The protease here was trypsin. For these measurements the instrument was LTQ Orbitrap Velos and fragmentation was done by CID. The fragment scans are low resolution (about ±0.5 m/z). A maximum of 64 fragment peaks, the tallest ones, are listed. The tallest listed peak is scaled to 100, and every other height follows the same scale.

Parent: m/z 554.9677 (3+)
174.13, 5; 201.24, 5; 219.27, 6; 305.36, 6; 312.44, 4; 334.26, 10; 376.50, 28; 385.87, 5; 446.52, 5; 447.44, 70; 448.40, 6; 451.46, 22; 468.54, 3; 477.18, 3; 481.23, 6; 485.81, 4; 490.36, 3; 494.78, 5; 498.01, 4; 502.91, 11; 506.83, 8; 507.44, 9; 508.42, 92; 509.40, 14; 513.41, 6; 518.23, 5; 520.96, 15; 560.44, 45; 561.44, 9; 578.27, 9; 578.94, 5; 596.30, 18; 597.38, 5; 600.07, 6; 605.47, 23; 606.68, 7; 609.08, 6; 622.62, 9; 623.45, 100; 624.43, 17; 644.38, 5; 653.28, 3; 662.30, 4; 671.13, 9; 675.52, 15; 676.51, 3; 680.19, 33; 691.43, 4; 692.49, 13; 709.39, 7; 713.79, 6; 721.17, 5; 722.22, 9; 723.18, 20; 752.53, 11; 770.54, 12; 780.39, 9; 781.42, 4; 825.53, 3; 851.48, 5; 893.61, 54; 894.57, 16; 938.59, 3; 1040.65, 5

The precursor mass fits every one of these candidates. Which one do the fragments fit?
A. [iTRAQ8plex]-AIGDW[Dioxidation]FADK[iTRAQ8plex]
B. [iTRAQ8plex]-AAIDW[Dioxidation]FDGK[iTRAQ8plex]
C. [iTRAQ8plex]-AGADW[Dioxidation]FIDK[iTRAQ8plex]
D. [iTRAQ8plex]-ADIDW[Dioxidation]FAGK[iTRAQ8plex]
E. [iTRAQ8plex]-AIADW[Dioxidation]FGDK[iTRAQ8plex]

Option: B; peptide: [iTRAQ8plex]-AAIDW[Dioxidation]FDGK[iTRAQ8plex].

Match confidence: 0.90
Ion assignments:
- y3, 623.45
- y2, 508.42
- b2 or b5²⁺, 447.44
- b5, 893.61
- b3, 560.44
- b1, 376.50
- y3-H2O, 605.47
- y1, 451.46
- y3 M+1, 624.43
- b5 M+1, 894.57
- b6²⁺, 520.96
- b4, 675.52
- y2 M+1, 509.40
- y4, 770.54
- y4-H2O, 752.53
- b3 M+1, 561.44
- b7²⁺, 578.27
- y7²⁺, 609.08
- y8²⁺, 644.38
- y4²⁺, 385.87
- y5²⁺, 494.78
- b6, 1040.65
- y3²⁺, 312.44
- b4 M+1, 676.51